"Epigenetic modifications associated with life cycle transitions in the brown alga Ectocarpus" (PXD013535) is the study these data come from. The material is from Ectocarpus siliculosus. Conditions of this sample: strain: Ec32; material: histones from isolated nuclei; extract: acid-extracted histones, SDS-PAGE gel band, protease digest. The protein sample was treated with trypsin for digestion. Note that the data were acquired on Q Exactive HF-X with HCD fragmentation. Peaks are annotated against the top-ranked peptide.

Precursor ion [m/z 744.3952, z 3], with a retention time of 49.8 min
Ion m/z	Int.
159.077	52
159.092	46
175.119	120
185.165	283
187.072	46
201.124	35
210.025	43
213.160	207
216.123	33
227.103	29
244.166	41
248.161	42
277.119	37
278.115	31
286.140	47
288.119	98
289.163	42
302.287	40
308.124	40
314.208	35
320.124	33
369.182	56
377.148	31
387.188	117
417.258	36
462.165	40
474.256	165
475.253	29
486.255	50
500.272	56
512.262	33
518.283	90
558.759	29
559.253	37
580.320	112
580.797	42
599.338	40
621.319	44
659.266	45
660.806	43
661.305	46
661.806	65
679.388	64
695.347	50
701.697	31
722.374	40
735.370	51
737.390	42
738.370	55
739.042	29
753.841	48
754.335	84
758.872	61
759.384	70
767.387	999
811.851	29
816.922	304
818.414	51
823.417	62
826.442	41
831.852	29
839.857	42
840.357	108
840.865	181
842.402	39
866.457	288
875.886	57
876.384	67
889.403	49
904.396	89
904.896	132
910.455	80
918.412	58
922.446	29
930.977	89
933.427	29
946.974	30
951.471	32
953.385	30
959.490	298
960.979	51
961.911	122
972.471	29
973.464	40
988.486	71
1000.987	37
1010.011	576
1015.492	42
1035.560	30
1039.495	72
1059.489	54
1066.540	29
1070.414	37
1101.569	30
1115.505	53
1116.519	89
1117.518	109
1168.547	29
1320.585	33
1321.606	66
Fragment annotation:
| m/z | ion |
|---|---|
| 175.119 | y1 |
| 1035.560 | y8 |
| 518.283 | y8^2 |
| 767.387 | y13^2 |
| 816.922 | y14^2 |
| 866.457 | y15^2 |
| 930.977 | y16^2 |
| 959.490 | y17^2 |
| 1010.011 | y18^2 |
| 213.160 | b2 |
| 314.208 | b3 |
| 500.272 | b5 |
| 599.338 | b6 |
| 758.872 | y13-NH3^2 |
| 185.165 | a2 |
| 159.077 | internal TG |
| 187.072 | internal GE |
| 286.140 | internal GEV |
| 288.119 | internal TGE |
| 387.188 | internal TGEV |
| 159.092 | imm. W |
Top candidate: VLTGEVVPQTGDVWRHPNAR
ID confidence: 90%
Molecular formula: C98H155N31O29 | Precursor mass error: +1.4 ppm | Explained intensity: 48% | Bond coverage: 8 of 19 | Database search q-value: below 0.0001 | Source protein: Elongation factor 3 (Esi_0003_0273, D7FW62) | Species: Ectocarpus siliculosus | Stretches of unproven order: V1-L2, P8-D12, V13-A19
Likely co-fragmented peptide: GDFEESTTFPETK, 2+, precursor 744.33. Ions: y2 248.161, b3 320.124, y4 474.256, y6 722.374, y7 823.417, y8 910.455, y9 1039.495